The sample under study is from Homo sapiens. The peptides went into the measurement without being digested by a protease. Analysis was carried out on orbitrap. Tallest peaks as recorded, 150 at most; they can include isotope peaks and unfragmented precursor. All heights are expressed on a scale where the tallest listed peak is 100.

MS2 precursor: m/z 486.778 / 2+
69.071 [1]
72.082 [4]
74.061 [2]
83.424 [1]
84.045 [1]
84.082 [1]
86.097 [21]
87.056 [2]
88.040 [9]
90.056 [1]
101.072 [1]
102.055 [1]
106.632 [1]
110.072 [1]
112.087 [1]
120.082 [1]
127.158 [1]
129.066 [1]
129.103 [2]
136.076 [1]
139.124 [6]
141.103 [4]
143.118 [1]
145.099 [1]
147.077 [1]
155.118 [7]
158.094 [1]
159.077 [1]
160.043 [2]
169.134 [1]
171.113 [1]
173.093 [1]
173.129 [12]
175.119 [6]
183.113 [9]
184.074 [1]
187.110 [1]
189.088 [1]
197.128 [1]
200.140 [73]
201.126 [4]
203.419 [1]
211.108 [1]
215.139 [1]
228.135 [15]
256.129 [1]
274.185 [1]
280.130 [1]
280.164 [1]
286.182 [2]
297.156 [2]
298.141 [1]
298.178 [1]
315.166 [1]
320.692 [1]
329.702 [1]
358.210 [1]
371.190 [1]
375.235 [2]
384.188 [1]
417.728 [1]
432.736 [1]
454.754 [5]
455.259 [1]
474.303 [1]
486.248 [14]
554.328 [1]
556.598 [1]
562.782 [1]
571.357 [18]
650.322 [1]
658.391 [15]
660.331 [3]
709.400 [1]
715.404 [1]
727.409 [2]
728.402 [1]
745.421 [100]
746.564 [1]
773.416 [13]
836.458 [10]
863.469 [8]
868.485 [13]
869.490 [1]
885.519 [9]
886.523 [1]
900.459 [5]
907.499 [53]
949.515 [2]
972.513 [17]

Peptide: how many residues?
Its length is 9 residues.

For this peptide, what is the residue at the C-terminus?
The residue is arginine (R).

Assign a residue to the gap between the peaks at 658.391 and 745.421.
Taking the difference yields 87.030, in agreement with serine (S), residue mass 87.032.

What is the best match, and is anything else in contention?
{"NISSPVTVR": "99%"}

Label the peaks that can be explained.
175.119 y1, 274.185 y2, 375.235 y3, 474.303 y4, 571.357 y5, 286.182 y5^2+, 658.391 y6, 329.702 y6^2+, 745.421 y7, 228.135 b2, 315.166 b3, 158.094 y1-17, 358.210 y3-17, 554.328 y5-17, 320.692 y6-18^2+, 727.409 y7-18, 728.402 y7-17, 211.108 b2-17, 297.156 b3-18, 298.141 b3-17, 384.188 b4-18, 87.056 a1, 200.140 a2, 169.134 int. PV-28, 197.128 int. PV, 280.164 int. PVT-18, 298.178 int. PVT, 371.190 int. SSPV, 72.082 imm. V, 74.061 imm. T, 86.097 imm. L/I, 112.087 imm. R-17

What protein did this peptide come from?
SLAIN motif-containing protein 1 (SLAIN1, Q8ND83), residues 419 to 427.

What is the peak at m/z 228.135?
The peak at m/z 228.135 is b2: the first 2 residues (NI), charge 1+.

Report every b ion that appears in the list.
b2 and b3.